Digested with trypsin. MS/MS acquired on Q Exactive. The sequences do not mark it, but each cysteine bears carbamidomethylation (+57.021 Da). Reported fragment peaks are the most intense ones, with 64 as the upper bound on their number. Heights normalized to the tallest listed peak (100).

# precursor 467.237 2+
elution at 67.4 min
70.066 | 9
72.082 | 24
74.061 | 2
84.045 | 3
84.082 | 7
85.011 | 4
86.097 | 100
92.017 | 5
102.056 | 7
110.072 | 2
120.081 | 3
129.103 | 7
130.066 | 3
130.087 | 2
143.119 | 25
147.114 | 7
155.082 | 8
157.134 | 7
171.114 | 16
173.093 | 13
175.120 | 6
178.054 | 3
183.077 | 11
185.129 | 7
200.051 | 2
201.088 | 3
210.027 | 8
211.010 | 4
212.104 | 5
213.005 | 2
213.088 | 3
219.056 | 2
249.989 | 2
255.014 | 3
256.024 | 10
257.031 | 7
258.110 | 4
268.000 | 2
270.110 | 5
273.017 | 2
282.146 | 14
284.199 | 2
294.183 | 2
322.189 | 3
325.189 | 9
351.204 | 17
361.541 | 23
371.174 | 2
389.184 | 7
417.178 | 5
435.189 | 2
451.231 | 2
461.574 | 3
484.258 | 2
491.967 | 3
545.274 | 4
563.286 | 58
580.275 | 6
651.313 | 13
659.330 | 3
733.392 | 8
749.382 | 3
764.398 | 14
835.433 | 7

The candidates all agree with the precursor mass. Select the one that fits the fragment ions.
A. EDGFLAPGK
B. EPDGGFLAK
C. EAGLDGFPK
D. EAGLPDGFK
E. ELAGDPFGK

(D)
Tally of matched b and y ions: 1 for A, 1 for B, 6 for C, 8 for D and 4 for E.

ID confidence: 0.99
Annotated peaks: 70.066 is P immonium, 84.045 is E-H2O immonium, 84.082 is K-NH3 immonium, 86.097 is L/I immonium, 102.056 is a1+, 120.081 is F immonium, 129.103 is y1-H2O+, 130.087 is y1-NH3+, 147.114 is y1+, 173.093 is a2+, 183.077 is b2-H2O+, 201.088 is b2+, 213.088 is internal PD, 258.110 is b3+, 270.110 is internal PDG, 282.146 is y5++, 294.183 is y2+, 351.204 is y3+, 417.178 is internal PDGF, 545.274 is y5-H2O+, 563.286 is y5+, 733.392 is y7+
Likely co-fragmented peptide: VALAEEFR, charge 2, m/z 467.75; its peaks: 171.114 is b2+, 175.120 is y1+, 284.199 is b3+, 322.189 is y2+, 451.231 is y3+, 580.275 is y4+, 651.313 is y5+, 764.398 is y6+, 835.433 is y7+